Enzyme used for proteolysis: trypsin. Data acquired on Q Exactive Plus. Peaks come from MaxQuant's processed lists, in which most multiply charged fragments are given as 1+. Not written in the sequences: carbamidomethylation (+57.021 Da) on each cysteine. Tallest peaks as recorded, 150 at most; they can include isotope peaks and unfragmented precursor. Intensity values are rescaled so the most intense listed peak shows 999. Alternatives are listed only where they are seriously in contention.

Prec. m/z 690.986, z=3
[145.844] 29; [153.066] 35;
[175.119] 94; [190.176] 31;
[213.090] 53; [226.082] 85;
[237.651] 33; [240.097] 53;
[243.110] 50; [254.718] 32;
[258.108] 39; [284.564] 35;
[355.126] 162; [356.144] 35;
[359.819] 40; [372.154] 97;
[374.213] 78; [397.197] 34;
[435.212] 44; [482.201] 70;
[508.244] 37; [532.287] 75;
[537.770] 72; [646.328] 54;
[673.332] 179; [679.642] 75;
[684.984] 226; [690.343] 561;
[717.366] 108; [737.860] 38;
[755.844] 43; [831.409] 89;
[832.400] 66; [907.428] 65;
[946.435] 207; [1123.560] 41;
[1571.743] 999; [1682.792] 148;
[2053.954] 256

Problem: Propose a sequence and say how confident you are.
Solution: QENQPEEAAKDNANSAQAR, 99%

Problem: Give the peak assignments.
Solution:
ion	m/z
y15	1571.743
parent-H2O 3+	684.984
y9	946.435
y13 2+	673.332
b3-NH3	355.126
y16-NH3	1682.792
y7	717.366
b3	372.154
y1	175.119
y8	831.409
y3	374.213
y5	532.287
y10 2+	537.770
b4-H2O	482.201
y17 2+	907.428
y6	646.328
b2-H2O	240.097
int NQ	243.110
b2	258.108
int PEE	356.144

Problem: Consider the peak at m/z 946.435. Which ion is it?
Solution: mz=946.435; ion=y9; description=the last 9 residues (DNANSAQAR), charge 1+

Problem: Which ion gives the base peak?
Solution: At m/z 1571.743: y15, corresponding to the last 15 residues (PEEAAKDNANSAQAR), charge 1+.

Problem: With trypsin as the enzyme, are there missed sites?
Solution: 1, namely after K10.

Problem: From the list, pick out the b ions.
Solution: b2 and b3.